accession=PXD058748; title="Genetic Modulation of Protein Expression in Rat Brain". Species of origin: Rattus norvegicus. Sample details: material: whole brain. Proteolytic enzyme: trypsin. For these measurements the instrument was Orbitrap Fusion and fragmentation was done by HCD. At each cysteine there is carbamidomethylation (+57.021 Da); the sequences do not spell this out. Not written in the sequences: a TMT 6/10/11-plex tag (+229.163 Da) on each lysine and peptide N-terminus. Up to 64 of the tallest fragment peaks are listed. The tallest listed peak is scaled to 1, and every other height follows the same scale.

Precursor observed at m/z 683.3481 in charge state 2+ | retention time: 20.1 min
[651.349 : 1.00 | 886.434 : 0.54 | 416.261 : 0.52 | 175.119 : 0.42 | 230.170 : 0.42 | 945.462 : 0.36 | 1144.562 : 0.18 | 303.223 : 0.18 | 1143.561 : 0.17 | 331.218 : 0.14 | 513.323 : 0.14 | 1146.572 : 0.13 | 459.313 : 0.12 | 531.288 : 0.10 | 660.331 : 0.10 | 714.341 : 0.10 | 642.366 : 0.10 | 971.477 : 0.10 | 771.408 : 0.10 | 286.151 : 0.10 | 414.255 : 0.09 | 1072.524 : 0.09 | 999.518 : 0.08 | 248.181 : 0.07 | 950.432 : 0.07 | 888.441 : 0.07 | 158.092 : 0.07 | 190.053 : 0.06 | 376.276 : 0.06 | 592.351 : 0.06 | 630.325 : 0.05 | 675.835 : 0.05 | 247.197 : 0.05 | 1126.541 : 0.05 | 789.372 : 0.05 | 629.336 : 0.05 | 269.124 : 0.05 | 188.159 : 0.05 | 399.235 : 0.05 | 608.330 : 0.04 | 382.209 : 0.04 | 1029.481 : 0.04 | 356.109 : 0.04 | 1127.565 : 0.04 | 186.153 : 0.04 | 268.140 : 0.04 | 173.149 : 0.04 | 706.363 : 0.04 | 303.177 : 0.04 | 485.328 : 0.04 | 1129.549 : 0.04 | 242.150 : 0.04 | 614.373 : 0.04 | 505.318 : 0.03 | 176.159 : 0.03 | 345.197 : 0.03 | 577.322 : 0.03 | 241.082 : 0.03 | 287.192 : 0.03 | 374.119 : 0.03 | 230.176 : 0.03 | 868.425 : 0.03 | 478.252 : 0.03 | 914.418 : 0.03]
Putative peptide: TM[+15.9949]VEEDLQR, probability 99%
Modifications: oxidation on M2
Precursor mass error: +0.6 ppm
Share of listed intensity explained: 65%
Protein: Golgin A3 (Golga3, D3ZLD5)
Protein positions: 660-668
Protein's organism: Rattus norvegicus
Observed mass: 1364.682 Da
Assignments:
m/z 651.349: precursor-CH4SO²⁺
m/z 886.434: b6-CH4SO
m/z 416.261: y3
m/z 175.119: y1
m/z 230.170: intact tag
m/z 303.223: a1
m/z 331.218: b1
m/z 513.323: b3-CH4SO
m/z 531.288: y4
m/z 660.331: y5
m/z 642.366: b4-CH4SO
m/z 971.477: y8-CH4SO
m/z 771.408: b5-CH4SO
m/z 286.151: y2-NH3
m/z 414.255: b2-CH4SO
m/z 999.518: b7-CH4SO
m/z 950.432: b6
m/z 888.441: y7
m/z 158.092: y1-NH3
m/z 789.372: y6
m/z 399.235: y3-NH3
m/z 356.109: int(EED-H2O)
m/z 706.363: b4
m/z 303.177: y2
m/z 577.322: b3
m/z 374.119: int(EED)
m/z 478.252: b2